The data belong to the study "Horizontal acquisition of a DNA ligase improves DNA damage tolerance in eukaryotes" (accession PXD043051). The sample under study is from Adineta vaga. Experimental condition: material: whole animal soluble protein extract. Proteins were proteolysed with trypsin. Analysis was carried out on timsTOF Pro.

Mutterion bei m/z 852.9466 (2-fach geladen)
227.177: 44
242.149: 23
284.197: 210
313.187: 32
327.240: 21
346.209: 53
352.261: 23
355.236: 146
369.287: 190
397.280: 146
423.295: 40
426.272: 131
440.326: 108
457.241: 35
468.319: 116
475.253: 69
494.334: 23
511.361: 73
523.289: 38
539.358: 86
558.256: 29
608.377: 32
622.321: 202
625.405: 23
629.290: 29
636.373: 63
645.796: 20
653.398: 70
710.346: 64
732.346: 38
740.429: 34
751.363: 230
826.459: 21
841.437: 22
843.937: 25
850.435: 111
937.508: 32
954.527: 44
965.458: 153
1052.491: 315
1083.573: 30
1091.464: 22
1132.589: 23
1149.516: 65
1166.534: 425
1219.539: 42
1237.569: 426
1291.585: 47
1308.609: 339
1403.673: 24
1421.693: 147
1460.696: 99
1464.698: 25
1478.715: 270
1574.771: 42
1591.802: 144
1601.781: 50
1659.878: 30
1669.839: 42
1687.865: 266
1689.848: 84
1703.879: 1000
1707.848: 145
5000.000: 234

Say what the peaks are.
346.209 is y3+; 475.253 is y4+; 622.321 is y5+; 751.363 is y6+; 850.435 is y7+; 965.458 is y8+; 1052.491 is y9+; 1166.534 is y10+; 1237.569 is y11+; 1308.609 is y12+; 1421.693 is y13+; 1478.715 is y14+; 1591.802 is y15+; 227.177 is b2+; 284.197 is b3+; 397.280 is b4+; 468.319 is b5+; 539.358 is b6+; 653.398 is b7+; 740.429 is b8+; 954.527 is b10+; 1083.573 is b11+; 457.241 is y4-H2O+; 1149.516 is y10-NH3+; 1291.585 is y12-NH3+; 645.796 is y12-H2O++; 1403.673 is y13-H2O+; 1460.696 is y14-H2O+; 1574.771 is y15-NH3+; 636.373 is b7-NH3+; 937.508 is b10-NH3+; 369.287 is a4+; 440.326 is a5+; 511.361 is a6+; 625.405 is a7+; 843.937 is parent-H2O++; 242.149 is internal GLA; 313.187 is internal GLAA; 355.236 is internal LGLA

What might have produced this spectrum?
LLGLAANSDVEFEQAK, 99%

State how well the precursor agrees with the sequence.
That is an error of +3.3 ppm, since the calculated m/z is 852.9438.

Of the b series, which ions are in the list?
b2, b3, b4, b5, b6, b7, b8, b10 and b11.